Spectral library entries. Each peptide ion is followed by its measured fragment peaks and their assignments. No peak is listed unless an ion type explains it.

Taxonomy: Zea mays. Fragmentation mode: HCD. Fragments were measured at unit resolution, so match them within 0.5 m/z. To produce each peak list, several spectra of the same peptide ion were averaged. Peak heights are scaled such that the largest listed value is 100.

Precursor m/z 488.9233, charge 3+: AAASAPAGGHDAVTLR
143.13 26 b2
157.14 7 y1-H2O
175.18 20 y1
214.19 6 b3
283.18 12 b4-H2O
288.29 5 y2
389.33 10 y3
406.37 9 y7++
463.44 23 y9++
498.77 25 y10++
547.51 100 y11++
559.49 20 y5
560.51 4 y5 M+1
583.02 12 y12++
662.03 5 y14++
674.48 21 y6
675.47 9 y6 M+1
811.54 8 y7
868.55 9 y8
925.56 26 y9
926.59 9 y9 M+1
996.61 18 y10
997.62 6 y10 M+1
1093.66 15 y11
1094.68 5 y11 M+1
Probability: 0.99

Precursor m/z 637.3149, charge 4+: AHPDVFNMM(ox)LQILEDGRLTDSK
147.16 17 y1
181.17 22 a2
209.18 86 b2
216.23 15 y2-H2O
234.23 100 y2
421.25 9 b4
492.36 11 a5
510.97 13 y9++
520.35 38 b5
521.43 13 b5 M+1
530.48 15 b9++
567.53 41 y10++
624.09 58 y11++
667.45 31 b6
668.48 12 b6 M+1
688.09 40 y12++
744.72 61 y13++
753.43 14 a7
776.54 36 y7
777.51 18 y7 M+1
781.49 88 b7
782.46 37 b7 M+1
817.95 14 y14++
891.55 27 y8
892.58 13 y8 M+1
912.53 51 b8
913.52 24 b8 M+1
1002.56 11 y9-H2O
1020.57 45 y9
1021.61 22 y9 M+1
1059.52 25 b9
1060.51 13 b9 M+1
1133.66 53 y10
1134.66 26 y10 M+1
1246.70 27 y11
1247.71 17 y11 M+1
Probability: 0.98